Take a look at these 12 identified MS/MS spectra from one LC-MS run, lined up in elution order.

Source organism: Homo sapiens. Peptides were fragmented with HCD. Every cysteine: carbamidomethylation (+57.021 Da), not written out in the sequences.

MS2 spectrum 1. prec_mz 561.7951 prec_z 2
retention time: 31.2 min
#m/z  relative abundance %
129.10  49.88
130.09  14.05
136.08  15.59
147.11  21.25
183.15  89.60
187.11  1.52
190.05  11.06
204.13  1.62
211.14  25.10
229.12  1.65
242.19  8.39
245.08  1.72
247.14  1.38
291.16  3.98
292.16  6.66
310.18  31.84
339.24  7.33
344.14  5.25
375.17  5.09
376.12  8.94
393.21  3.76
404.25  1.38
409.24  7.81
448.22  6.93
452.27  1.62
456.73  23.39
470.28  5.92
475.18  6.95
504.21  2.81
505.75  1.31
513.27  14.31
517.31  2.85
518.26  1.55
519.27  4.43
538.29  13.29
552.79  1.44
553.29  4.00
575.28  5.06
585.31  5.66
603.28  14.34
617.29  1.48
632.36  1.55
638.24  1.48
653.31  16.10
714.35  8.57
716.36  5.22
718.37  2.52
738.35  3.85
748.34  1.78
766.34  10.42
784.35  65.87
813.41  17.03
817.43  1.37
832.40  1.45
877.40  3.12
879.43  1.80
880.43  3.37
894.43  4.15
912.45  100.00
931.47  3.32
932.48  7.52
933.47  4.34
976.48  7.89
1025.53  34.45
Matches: {"PLKMDEVYK": 0.99}
Theoretical neutral mass: 1121.5791 Da; Intensity explained: 86%; Cleavages seen: 8 of 8; Measured neutral mass: 1121.576 Da; Stretches of unproven order: none
Peak annotations: 129.10 y1-H2O, 130.09 y1-NH3, 136.08 immonium Y, 147.11 y1, 183.15 a2, 211.14 b2, 229.12 internal EV, 242.19 internal LK, 245.08 internal DE, 292.16 y2-H2O, 310.18 y2, 339.24 b3, 344.14 internal DEV, 375.17 internal KMD, 376.12 internal MDE, 409.24 y3, 448.22 y7-NH3++, 452.27 b4-H2O, 456.73 y7++, 470.28 b4, 475.18 internal MDEV, 504.21 internal KMDE, 513.27 y8++, 538.29 y4, 552.79 parent-H2O++, 653.31 y5, 714.35 b6, 766.34 y6-H2O, 784.35 y6, 813.41 b7, 894.43 y7-H2O, 912.45 y7, 976.48 b8, 1025.53 y8

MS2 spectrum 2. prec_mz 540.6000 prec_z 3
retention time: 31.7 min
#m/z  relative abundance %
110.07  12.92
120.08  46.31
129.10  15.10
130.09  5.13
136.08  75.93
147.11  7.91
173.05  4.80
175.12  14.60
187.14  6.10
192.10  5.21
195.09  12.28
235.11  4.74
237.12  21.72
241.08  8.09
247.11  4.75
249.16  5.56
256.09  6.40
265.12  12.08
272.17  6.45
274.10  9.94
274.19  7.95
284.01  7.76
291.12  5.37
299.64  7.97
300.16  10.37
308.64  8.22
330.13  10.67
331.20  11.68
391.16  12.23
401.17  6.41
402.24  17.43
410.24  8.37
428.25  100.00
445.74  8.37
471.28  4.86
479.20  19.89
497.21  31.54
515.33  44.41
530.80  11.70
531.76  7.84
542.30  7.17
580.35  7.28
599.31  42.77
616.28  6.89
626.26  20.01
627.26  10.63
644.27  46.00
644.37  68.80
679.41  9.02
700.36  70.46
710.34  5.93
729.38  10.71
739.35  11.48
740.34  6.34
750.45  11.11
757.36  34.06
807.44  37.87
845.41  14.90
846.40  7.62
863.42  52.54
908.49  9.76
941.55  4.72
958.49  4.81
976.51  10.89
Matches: {"GHSNTFLYTGNPPSK": 0.99}
Theoretical neutral mass: 1618.7740 Da; Intensity explained: 64%; Cleavages seen: 10 of 14; Measured neutral mass: 1618.778 Da; Stretches of unproven order: G1-H2, S3-T5, P13-S14
Peak annotations: 110.07 immonium H, 120.08 immonium F, 129.10 y1-H2O, 130.09 y1-NH3, 136.08 immonium Y, 147.11 y1, 195.09 b2, 237.12 internal YT-CO, 247.11 internal YT-H2O, 265.12 internal YT, 300.16 y6++, 331.20 y3, 410.24 y4-H2O, 428.25 y4, 479.20 b5-H2O, 497.21 b5, 542.30 y5, 599.31 y6, 616.28 a6, 626.26 b6-H2O, 644.27 b6, 700.36 y7, 739.35 b7-H2O, 740.34 b7-NH3, 757.36 b7, 845.41 y8-H2O, 846.40 y8-NH3, 863.42 y8, 958.49 y9-H2O, 976.51 y9

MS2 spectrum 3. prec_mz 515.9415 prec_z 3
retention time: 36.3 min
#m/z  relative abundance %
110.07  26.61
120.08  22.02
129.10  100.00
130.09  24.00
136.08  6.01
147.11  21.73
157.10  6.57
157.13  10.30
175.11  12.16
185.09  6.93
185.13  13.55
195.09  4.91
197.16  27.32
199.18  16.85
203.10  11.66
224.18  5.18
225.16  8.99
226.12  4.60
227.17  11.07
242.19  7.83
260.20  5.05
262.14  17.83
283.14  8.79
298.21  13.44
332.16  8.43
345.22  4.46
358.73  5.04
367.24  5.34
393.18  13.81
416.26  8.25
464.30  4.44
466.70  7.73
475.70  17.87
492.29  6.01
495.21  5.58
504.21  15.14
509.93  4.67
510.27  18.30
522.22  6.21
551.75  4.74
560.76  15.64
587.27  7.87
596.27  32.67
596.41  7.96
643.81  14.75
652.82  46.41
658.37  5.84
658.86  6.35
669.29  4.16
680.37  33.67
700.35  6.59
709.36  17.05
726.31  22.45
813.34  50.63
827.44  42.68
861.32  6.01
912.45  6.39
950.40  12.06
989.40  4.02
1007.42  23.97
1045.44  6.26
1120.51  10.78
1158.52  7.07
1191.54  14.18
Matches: {"KIIALGHSGFEMDK": 0.99}
Theoretical neutral mass: 1544.8021 Da; Intensity explained: 75%; Cleavages seen: 13 of 13; Measured neutral mass: 1544.803 Da; Stretches of unproven order: none
Peak annotations: 110.07 immonium H, 120.08 immonium F, 129.10 y1-H2O, 130.09 y1-NH3, 147.11 y1, 157.13 internal IA-CO, 185.13 internal IA, 195.09 internal GH, 199.18 internal II-CO, 224.18 b2-H2O, 225.16 b2-NH3, 227.17 internal II, 242.19 b2, 262.14 y2, 298.21 internal IIA, 358.73 b7-NH3++, 367.24 b7++, 393.18 y3, 466.70 y8-H2O++, 475.70 y8++, 495.21 y9-H2O++, 504.21 y4-H2O, 509.93 parent-H2O+++, 510.27 parent-NH3+++, 522.22 y4, 551.75 y10-H2O++, 560.76 y10++, 587.27 y11-H2O++, 596.27 y11++, 596.41 b6, 643.81 y12-H2O++, 652.82 y12++, 669.29 y5, 700.35 b13++, 709.36 y13++, 726.31 y6, 813.34 y7, 950.40 y8, 989.40 y9-H2O, 1007.42 y9, 1120.51 y10, 1191.54 y11

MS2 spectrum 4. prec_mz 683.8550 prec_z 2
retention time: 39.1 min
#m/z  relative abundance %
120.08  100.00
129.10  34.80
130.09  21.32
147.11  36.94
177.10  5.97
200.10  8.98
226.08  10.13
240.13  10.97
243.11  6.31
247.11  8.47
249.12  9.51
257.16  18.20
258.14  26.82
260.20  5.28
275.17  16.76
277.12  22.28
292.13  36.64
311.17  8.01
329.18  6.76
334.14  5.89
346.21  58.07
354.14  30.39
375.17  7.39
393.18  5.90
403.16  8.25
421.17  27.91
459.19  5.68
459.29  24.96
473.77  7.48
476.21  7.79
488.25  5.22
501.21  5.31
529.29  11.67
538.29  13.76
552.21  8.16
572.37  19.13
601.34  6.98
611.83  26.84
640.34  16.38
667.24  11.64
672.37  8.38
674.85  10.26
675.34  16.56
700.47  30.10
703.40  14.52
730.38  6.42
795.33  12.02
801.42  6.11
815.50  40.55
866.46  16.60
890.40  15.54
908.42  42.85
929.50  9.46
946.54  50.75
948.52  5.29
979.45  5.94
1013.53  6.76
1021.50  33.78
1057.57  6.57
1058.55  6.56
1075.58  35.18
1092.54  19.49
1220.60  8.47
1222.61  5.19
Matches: {"SGFEMDKLIAQK": 0.99}
Theoretical neutral mass: 1365.6962 Da; Intensity explained: 83%; Cleavages seen: 11 of 11; Measured neutral mass: 1365.695 Da; Stretches of unproven order: none
Peak annotations: 120.08 immonium F, 129.10 y1-H2O, 130.09 y1-NH3, 147.11 y1, 200.10 internal AQ, 249.12 internal FE-CO, 257.16 y2-H2O, 258.14 y2-NH3, 275.17 y2, 277.12 internal FE, 292.13 b3, 329.18 y3-NH3, 334.14 internal GFE, 346.21 y3, 375.17 internal MDK, 393.18 a4, 403.16 b4-H2O, 421.17 b4, 459.29 y4, 473.77 y8++, 488.25 internal MDKL, 529.29 y9-H2O++, 538.29 y9++, 552.21 b5, 572.37 y5, 611.83 y10++, 640.34 y11++, 667.24 b6, 674.85 parent-H2O++, 675.34 parent-NH3++, 700.47 y6, 795.33 b7, 815.50 y7, 890.40 b8-H2O, 908.42 b8, 929.50 y8-NH3, 946.54 y8, 1021.50 b9, 1057.57 y9-H2O, 1058.55 y9-NH3, 1075.58 y9, 1092.54 b10, 1220.60 b11

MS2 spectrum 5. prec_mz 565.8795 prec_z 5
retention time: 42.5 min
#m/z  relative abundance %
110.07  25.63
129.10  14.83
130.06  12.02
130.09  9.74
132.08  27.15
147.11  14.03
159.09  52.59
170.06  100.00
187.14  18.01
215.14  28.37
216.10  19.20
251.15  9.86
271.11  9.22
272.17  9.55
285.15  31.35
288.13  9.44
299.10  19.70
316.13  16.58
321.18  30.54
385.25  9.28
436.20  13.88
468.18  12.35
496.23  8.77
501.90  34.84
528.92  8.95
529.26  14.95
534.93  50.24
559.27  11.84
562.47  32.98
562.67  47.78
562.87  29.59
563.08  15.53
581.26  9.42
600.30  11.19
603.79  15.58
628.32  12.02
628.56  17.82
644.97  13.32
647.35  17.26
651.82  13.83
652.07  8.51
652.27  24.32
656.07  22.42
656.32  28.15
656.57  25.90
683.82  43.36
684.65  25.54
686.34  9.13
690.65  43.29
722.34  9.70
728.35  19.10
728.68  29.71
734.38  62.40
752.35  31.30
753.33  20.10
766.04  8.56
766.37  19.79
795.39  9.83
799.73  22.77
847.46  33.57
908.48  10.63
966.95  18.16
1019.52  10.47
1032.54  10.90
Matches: {"WELTILHTNDVHSRLEQTSEDSSK": 0.99}
Theoretical neutral mass: 2824.3628 Da; Intensity explained: 49%; Cleavages seen: 13 of 23; Measured neutral mass: 2824.361 Da; Stretches of unproven order: W1-E2, T8-D10, S13-L15, E16-E20
Peak annotations: 110.07 immonium H, 129.10 y1-H2O, 130.09 y1-NH3, 147.11 y1, 159.09 immonium W, 288.13 a2, 316.13 b2, 321.18 y3, 436.20 y4, 468.18 internal HTND, 501.90 y13+++, 534.93 y14+++, 562.47 parent-NH3^5, 562.67 parent-NH3^5 isotope, 562.87 parent-NH3^5 2nd isotope, 563.08 parent-NH3^5 3rd isotope, 603.79 b10-NH3++, 644.97 y17+++, 683.82 y12++, 690.65 y18+++, 728.35 y19+++, 728.68 y19+++ isotope, 752.35 y13++, 766.04 y20+++, 766.37 y20+++ isotope, 799.73 y21+++, 908.48 b15++, 966.95 y17++

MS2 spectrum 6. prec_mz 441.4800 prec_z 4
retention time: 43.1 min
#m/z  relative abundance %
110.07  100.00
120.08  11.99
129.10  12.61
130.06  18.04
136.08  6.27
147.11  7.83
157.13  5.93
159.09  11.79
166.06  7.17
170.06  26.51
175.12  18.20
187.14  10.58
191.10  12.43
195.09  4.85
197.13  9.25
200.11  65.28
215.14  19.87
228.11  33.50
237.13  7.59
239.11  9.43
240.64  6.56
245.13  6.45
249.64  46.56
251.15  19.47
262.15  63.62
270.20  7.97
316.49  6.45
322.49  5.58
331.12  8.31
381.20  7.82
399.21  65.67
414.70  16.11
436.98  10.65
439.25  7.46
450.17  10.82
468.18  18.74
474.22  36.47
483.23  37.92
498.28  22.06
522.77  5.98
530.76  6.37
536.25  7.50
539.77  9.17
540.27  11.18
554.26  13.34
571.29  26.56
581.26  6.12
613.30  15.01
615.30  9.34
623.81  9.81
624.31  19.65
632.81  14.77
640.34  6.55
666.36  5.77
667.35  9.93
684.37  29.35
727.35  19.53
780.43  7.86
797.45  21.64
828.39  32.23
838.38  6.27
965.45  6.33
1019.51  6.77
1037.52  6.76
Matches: {"[Acetyl]-WELTILHTNDVHSR": 0.90}
Theoretical neutral mass: 1761.8798 Da; Intensity explained: 70%; Cleavages seen: 9 of 13; Measured neutral mass: 1761.891 Da; Stretches of unproven order: W1-I5
Peak annotations: 110.07 immonium H, 159.09 immonium W, 175.12 y1, 187.14 internal LT-CO, 191.10 y3-H2O++, 197.13 internal LT-H2O, 200.11 y3++, 215.14 internal LT, 237.13 internal VH, 239.11 internal HT, 240.64 y4-H2O++, 245.13 y2-NH3, 249.64 y4++, 251.15 internal LH, 262.15 y2, 322.49 y8+++, 331.12 internal TND, 381.20 y3-H2O, 399.21 y3, 414.70 y7++, 436.98 parent-H2O++++, 468.18 internal HTND, 474.22 y8-H2O++, 483.23 y8++, 498.28 y4, 530.76 y9-H2O++, 539.77 y9++, 540.27 y9++ isotope, 554.26 b4-H2O, 613.30 y5, 624.31 b10-H2O++, 667.35 b5-H2O, 727.35 y6, 780.43 b6-H2O, 828.39 y7, 965.45 y8

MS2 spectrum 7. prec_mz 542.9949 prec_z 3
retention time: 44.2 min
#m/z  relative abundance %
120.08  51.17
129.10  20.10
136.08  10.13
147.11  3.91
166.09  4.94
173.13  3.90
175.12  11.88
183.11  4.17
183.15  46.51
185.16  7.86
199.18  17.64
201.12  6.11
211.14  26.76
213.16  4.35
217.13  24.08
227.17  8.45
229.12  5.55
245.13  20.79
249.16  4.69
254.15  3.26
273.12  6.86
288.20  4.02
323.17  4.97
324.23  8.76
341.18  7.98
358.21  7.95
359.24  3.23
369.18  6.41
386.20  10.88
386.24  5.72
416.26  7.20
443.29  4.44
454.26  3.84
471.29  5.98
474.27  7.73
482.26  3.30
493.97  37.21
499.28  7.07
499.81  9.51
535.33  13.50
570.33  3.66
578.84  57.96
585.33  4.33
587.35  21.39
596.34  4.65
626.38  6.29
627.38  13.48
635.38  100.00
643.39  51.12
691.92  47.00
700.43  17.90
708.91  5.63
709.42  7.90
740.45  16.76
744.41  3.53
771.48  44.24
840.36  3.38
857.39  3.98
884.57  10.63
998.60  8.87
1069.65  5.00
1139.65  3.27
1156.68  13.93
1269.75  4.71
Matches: {"FPILSANIKAKGPLAS": 0.90}
Theoretical neutral mass: 1625.9505 Da; Intensity explained: 73%; Cleavages seen: 9 of 15; Measured neutral mass: 1625.963 Da; Stretches of unproven order: A10-S16
Peak annotations: 120.08 immonium F, 183.11 internal LS-H2O, 183.15 internal PI-CO, 199.18 internal IL-CO, 201.12 internal LS, 211.14 internal PI, 217.13 a2, 227.17 internal IL, 245.13 b2, 358.21 b3, 386.24 y8++, 471.29 b4, 493.97 y15+++, 499.81 y10++, 535.33 y11++, 570.33 y12-NH3++, 578.84 y12++, 596.34 internal PILSAN, 626.38 y13-H2O++, 635.38 y13++, 643.39 y7, 691.92 y14++, 740.45 y15++, 771.48 y8, 884.57 y9, 998.60 y10, 1069.65 y11, 1139.65 y12-NH3, 1156.68 y12, 1269.75 y13

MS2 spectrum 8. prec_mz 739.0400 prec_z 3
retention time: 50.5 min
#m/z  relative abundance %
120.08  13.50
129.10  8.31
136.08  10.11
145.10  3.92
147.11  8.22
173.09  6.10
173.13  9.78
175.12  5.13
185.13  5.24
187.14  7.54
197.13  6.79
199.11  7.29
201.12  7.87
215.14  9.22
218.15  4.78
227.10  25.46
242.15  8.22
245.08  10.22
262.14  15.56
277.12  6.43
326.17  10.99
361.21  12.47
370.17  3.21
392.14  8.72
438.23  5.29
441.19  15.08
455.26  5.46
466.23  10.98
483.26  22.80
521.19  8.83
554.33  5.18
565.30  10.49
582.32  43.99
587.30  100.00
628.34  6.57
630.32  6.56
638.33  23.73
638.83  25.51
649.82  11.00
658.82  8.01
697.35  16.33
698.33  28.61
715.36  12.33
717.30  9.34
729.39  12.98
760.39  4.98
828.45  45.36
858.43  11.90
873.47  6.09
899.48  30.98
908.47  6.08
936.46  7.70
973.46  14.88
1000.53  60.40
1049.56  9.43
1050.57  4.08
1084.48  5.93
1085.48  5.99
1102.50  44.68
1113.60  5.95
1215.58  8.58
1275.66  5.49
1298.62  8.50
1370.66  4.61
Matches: {"PGTNLVFEDEITALQPEVDK": 0.99}
Theoretical neutral mass: 2214.1056 Da; Intensity explained: 80%; Cleavages seen: 15 of 19; Measured neutral mass: 2214.098 Da; Stretches of unproven order: P1-N4, P16-E17
Peak annotations: 120.08 immonium F, 129.10 y1-H2O, 145.10 internal TA-CO, 147.11 y1, 173.09 internal TA, 185.13 internal AL, 187.14 internal IT-CO, 197.13 internal IT-H2O, 199.11 internal PE-CO, 215.14 internal IT, 227.10 internal PE, 242.15 internal LQ, 245.08 internal ED, 262.14 y2, 277.12 internal FE, 326.17 internal PEV, 361.21 y3, 370.17 b4, 392.14 internal FED, 441.19 internal PEVD, 455.26 a5, 466.23 b5-NH3, 483.26 b5, 521.19 internal FEDE, 554.33 a6, 565.30 b6-NH3, 582.32 b6, 587.30 y5, 697.35 y6-H2O, 698.33 y6-NH3, 715.36 y6, 729.39 b7, 828.45 y7, 858.43 b8, 899.48 y8, 973.46 b9, 1000.53 y9, 1084.48 b10-H2O, 1085.48 b10-NH3, 1102.50 b10, 1113.60 y10, 1215.58 b11, 1298.62 b12-H2O, 1370.66 b13-NH3

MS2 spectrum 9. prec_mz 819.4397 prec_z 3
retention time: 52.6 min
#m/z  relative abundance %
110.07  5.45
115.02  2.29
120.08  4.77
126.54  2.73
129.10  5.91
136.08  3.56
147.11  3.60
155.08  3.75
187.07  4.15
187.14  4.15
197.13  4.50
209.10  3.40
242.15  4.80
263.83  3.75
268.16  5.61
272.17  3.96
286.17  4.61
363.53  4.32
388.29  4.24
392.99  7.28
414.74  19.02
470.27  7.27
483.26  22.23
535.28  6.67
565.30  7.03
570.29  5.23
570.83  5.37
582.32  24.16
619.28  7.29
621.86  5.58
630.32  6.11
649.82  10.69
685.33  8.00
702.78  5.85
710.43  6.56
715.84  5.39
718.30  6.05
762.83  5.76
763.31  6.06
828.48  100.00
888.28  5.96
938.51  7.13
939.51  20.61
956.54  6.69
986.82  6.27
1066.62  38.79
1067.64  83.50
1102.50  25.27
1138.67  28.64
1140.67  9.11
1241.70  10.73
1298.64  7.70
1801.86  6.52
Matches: {"PGTNLVFEDEITALQPEVDKLK": 0.90}
Theoretical neutral mass: 2455.2846 Da; Intensity explained: 49%; Cleavages seen: 10 of 21; Measured neutral mass: 2455.297 Da; Stretches of unproven order: P1-G2, T3-L5, F7-E10, A13-L14, P16-D19, K20-L21
Peak annotations: 120.08 immonium F, 129.10 y1-H2O, 147.11 y1, 155.08 b2, 242.15 internal LQ, 268.16 internal ITA-H2O, 286.17 internal ITA, 388.29 y3, 414.74 y7++, 470.27 y8-NH3++, 483.26 b5, 565.30 b6-NH3, 570.83 y10++, 582.32 b6, 828.48 y7, 939.51 y8-NH3, 956.54 y8, 1102.50 b10, 1140.67 y10, 1241.70 y11, 1298.64 b12-H2O

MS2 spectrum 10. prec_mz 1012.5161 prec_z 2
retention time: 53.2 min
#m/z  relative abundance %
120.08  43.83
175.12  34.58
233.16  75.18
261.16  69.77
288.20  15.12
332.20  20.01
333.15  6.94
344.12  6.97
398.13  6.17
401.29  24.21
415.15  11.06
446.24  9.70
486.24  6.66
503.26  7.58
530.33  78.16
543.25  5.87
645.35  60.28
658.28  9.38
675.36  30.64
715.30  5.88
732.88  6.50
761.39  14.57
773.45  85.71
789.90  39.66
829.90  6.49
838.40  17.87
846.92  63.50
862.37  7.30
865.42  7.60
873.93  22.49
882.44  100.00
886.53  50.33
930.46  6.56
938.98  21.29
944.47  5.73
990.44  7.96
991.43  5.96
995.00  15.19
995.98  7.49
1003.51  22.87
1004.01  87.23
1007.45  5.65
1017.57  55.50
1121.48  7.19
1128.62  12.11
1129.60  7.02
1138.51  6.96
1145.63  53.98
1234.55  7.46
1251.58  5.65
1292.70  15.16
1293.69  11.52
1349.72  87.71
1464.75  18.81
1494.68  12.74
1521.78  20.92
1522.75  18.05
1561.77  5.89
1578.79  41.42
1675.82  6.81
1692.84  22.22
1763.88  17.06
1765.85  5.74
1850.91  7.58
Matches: {"FLANGGDGFQMIKDELLR": 0.99}
Theoretical neutral mass: 2023.0197 Da; Intensity explained: 91%; Cleavages seen: 17 of 17; Measured neutral mass: 2023.018 Da; Stretches of unproven order: none
Peak annotations: 120.08 immonium F, 175.12 y1, 233.16 a2, 261.16 b2, 288.20 y2, 332.20 b3, 333.15 internal GFQ, 344.12 internal NGGD, 401.29 y3, 446.24 b4, 486.24 b5-NH3, 503.26 b5, 530.33 y4, 543.25 b6-NH3, 645.35 y5, 658.28 b7-NH3, 675.36 y11++, 715.30 b8-NH3, 732.88 y12++, 761.39 y13++, 773.45 y6, 789.90 y14++, 838.40 y15-NH3++, 846.92 y15++, 862.37 b9-NH3, 873.93 y16-NH3++, 882.44 y16++, 886.53 y7, 930.46 y17-NH3++, 938.98 y17++, 1003.51 parent-H2O++, 1004.01 parent-NH3++, 1007.45 b10, 1017.57 y8, 1121.48 b11-NH3, 1145.63 y9, 1234.55 b12-NH3, 1251.58 b12, 1292.70 y10, 1349.72 y11, 1464.75 y12, 1494.68 b14, 1521.78 y13, 1561.77 y14-NH3, 1578.79 y14, 1675.82 y15-NH3, 1692.84 y15, 1763.88 y16

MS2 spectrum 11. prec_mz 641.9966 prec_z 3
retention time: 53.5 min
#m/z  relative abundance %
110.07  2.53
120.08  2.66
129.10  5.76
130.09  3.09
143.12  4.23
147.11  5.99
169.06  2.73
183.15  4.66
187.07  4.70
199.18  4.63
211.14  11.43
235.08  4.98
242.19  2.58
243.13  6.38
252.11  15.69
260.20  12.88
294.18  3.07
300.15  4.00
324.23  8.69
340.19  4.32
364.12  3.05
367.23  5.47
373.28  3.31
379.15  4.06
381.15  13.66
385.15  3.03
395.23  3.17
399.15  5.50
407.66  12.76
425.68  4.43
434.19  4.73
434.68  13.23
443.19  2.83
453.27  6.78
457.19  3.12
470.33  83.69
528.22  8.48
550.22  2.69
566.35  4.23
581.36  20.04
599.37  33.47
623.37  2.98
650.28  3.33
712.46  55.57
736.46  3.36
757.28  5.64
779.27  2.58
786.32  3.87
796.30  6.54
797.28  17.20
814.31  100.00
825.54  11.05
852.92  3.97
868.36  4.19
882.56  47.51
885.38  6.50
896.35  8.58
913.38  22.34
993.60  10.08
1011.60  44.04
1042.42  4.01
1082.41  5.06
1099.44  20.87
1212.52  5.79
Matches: {"NHEFDNGVEGLIEPLLK": 0.99}
Theoretical neutral mass: 1922.9738 Da; Intensity explained: 90%; Cleavages seen: 14 of 16; Measured neutral mass: 1922.968 Da; Stretches of unproven order: N1-H2, D5-N6
Peak annotations: 110.07 immonium H, 120.08 immonium F, 129.10 y1-H2O, 130.09 y1-NH3, 147.11 y1, 169.06 internal EG-H2O, 183.15 internal PL-CO, 187.07 internal EG, 211.14 internal PL, 235.08 b2-NH3, 242.19 y2-H2O, 243.13 internal IE, 252.11 b2, 260.20 y2, 300.15 internal EGL, 324.23 internal PLL, 340.19 internal IEP, 364.12 b3-NH3, 373.28 y3, 379.15 b6++, 381.15 b3, 399.15 b7-NH3++, 407.66 b7++, 453.27 internal LIEP, 457.19 b8++, 470.33 y4, 528.22 b4, 550.22 b10++, 581.36 y5-H2O, 599.37 y5, 712.46 y6, 757.28 b6, 786.32 a7, 796.30 b7-H2O, 797.28 b7-NH3, 814.31 b7, 825.54 y7, 882.56 y8, 885.38 a8, 896.35 b8-NH3, 913.38 b8, 993.60 y9-H2O, 1011.60 y9, 1042.42 b9, 1082.41 b10-NH3, 1099.44 b10, 1212.52 b11

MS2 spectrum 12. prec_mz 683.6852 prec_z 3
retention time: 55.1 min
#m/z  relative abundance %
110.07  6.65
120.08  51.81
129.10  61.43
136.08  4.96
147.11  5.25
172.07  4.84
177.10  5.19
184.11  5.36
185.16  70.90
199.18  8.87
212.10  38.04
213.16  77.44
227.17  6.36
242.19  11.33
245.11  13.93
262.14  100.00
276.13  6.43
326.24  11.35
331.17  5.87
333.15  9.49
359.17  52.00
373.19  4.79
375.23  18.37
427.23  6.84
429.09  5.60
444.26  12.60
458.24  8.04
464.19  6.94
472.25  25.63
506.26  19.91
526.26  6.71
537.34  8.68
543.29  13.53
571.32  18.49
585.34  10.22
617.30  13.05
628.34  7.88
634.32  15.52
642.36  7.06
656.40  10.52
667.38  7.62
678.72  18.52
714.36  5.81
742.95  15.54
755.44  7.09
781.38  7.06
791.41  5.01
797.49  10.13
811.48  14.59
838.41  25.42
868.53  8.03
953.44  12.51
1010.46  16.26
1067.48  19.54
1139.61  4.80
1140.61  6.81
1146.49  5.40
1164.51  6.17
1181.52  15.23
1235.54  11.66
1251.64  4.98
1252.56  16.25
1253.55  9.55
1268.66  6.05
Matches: {"VILPNFLANGGDGFQMIKD": 0.99}
Theoretical neutral mass: 2048.0401 Da; Intensity explained: 72%; Cleavages seen: 14 of 18; Measured neutral mass: 2048.034 Da; Stretches of unproven order: V1-I2, P4-N5, F6-L7, K18-D19
Peak annotations: 120.08 immonium F, 172.07 internal NG, 184.11 internal PN-CO, 185.16 a2, 199.18 internal IL-CO, 212.10 internal PN, 213.16 b2, 227.17 internal IL, 242.19 internal IK, 245.11 y2-NH3, 262.14 y2, 276.13 internal FQ, 326.24 b3, 333.15 internal GFQ, 359.17 internal PNF, 373.19 internal QMI, 375.23 y3, 464.19 internal GFQM, 472.25 internal LPNF, 506.26 y4, 537.34 b5, 543.29 internal PNFLA, 617.30 y5-NH3, 634.32 y5, 667.38 b6-NH3, 797.49 b7, 838.41 y7, 868.53 b8, 953.44 y8, 1010.46 y9, 1067.48 y10, 1181.52 y11, 1235.54 y12-NH3, 1251.64 b13-NH3, 1252.56 y12, 1268.66 b13